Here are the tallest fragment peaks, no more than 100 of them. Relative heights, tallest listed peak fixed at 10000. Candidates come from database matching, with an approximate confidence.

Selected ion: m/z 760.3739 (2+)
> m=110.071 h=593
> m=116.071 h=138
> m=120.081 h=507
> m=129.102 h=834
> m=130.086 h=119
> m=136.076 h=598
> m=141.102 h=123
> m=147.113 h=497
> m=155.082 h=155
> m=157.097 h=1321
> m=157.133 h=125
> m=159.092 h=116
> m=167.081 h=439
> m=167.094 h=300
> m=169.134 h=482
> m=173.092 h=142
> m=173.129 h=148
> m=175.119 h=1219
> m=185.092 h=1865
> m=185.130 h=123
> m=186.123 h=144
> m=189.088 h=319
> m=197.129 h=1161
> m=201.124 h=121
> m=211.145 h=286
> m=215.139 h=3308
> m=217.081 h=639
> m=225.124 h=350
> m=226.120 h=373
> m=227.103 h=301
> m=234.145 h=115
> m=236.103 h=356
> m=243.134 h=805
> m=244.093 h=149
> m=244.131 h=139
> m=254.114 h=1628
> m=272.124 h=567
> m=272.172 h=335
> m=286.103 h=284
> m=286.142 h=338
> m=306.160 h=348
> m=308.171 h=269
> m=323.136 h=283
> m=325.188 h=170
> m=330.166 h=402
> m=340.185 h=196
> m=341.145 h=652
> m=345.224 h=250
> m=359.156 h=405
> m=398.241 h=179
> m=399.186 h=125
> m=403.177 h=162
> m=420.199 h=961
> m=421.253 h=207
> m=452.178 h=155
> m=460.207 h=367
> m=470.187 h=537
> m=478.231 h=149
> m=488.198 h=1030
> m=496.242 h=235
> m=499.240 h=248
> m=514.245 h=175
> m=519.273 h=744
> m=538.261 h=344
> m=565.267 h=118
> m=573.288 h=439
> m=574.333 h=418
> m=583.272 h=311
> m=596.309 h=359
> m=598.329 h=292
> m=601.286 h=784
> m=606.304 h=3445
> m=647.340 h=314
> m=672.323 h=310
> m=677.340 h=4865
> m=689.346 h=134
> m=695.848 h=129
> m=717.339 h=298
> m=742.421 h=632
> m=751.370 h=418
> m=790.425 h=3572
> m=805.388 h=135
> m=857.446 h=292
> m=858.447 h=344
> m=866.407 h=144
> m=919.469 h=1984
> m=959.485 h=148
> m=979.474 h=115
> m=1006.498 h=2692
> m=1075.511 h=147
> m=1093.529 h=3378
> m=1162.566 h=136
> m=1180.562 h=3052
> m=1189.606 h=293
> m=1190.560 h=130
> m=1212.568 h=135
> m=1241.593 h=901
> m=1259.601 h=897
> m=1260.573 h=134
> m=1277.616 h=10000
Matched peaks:
y1 +R: 175.119
y2 +M: 306.160
y3 +N: 420.199
y4 +V: 519.273
y5 +S: 606.304
y6 +A: 677.340
y7 +L: 790.425
y8 +E: 919.469
y9 +S: 1006.498
y10 +S: 1093.529
y11 +S: 1180.562
y12 +P: 1277.616
y13++ +L: 695.848
b2 +EL: 243.134
b3 +P: 340.185
b5 +SS: 514.245
b6 +S: 601.286
y3-NH3: 403.177
y10-H2O: 1075.511
y10-H2O++: 538.261
y12-H2O: 1259.601
b2-H2O: 225.124
b5-H2O: 496.242
b6-H2O: 583.272
a2: 215.139
a6: 573.288
p-H2O++: 751.370
int PS-CO: 157.097
int LA-CO: 157.133
int PS-H2O: 167.081
int PS: 185.092
int LA: 185.130
int SE-CO: 189.088
int LP: 211.145
int SE: 217.081
int PSS-H2O: 254.114
int PSS: 272.124
int SEL: 330.166
int PSSS: 359.156
int PSSSE: 488.198
First choice: ELPSSSELASVNMR
Chance of being right: 99%
Lower-ranked matches: none in contention
Modifications: none
Formula: C62H106N18O24S
Theoretical neutral mass: 1518.7348 Da
Precursor error: -1.0 ppm
From protein: Cupin type-1 domain-containing protein (BJF96_g6168, A0A2J8DTG0)
Protein positions: 132-145
Species: Verticillium dahliae
Precursor neutral mass: 1518.733 Da
Order taken from the database: none

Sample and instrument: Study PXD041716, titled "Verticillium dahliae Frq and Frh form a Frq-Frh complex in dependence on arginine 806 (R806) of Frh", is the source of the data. The analysed material came from Verticillium dahliae JR2. Conditions of this sample: strain: JR2; material: mycelium; medium: simulated xylem medium; time: 2 days; extract: GFP pull-down eluate. Digestion of the proteins employed trypsin. Acquisition instrument: Q Exactive HF. Processing: isotope clusters collapsed and converted to charge 1; other peaks left as measured.